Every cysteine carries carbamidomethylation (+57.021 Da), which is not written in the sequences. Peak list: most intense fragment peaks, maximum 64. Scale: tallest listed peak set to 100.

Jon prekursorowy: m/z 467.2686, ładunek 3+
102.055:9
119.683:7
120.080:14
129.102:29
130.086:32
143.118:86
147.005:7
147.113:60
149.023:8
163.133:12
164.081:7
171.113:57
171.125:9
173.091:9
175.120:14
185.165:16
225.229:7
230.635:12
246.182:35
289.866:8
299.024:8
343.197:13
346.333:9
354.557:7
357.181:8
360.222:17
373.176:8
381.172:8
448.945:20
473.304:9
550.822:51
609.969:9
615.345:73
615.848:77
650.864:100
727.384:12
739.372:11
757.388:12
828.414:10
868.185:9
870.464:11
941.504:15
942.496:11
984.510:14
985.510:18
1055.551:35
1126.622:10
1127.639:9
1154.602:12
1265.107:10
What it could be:
1. VAEARPTTTLNVK, 99%
Modified residues: none
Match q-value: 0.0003
Precursor neutral mass: 1398.784 Da
Assignments:
102.055:9 "immonium E"
119.683:7 "unassigned"
120.080:14 "unassigned"
129.102:29 "y1-H2O"
130.086:32 "y1-NH3"
143.118:86 "a2"
147.005:7 "unassigned"
147.113:60 "y1"
149.023:8 "unassigned"
163.133:12 "unassigned"
164.081:7 "unassigned"
171.113:57 "b2"
171.125:9 "unassigned"
173.091:9 "unassigned"
175.120:14 "unassigned"
185.165:16 "unassigned"
225.229:7 "unassigned"
230.635:12 "unassigned"
246.182:35 "y2"
289.866:8 "unassigned"
299.024:8 "unassigned"
343.197:13 "y3-NH3"
346.333:9 "unassigned"
354.557:7 "unassigned"
357.181:8 "unassigned"
360.222:17 "y3"
373.176:8 "unassigned"
381.172:8 "unassigned"
448.945:20 "unassigned"
473.304:9 "y4"
550.822:51 "y10++"
609.969:9 "unassigned"
615.345:73 "y11++"
615.848:77 "y11++ isotope"
650.864:100 "y12++"
727.384:12 "unassigned"
739.372:11 "unassigned"
757.388:12 "unassigned"
828.414:10 "unassigned"
868.185:9 "unassigned"
870.464:11 "unassigned"
941.504:15 "unassigned"
942.496:11 "unassigned"
984.510:14 "unassigned"
985.510:18 "unassigned"
1055.551:35 "unassigned"
1126.622:10 "a11"
1127.639:9 "unassigned"
1154.602:12 "b11"
1265.107:10 "unassigned"

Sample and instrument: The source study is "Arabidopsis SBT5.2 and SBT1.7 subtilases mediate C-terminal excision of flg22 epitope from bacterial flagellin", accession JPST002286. Sample details: organism: Arabidopsis thaliana; strain: Columbia; material: native 2D gel piece of submerged culture medium; genotype: wild type; medium: B5 liquid medium with 1% sucrose; extract: in-gel Lys-C/trypsin digest. The proteins underwent trypsin digestion. Fragmentation by HCD; spectra measured on Q Exactive.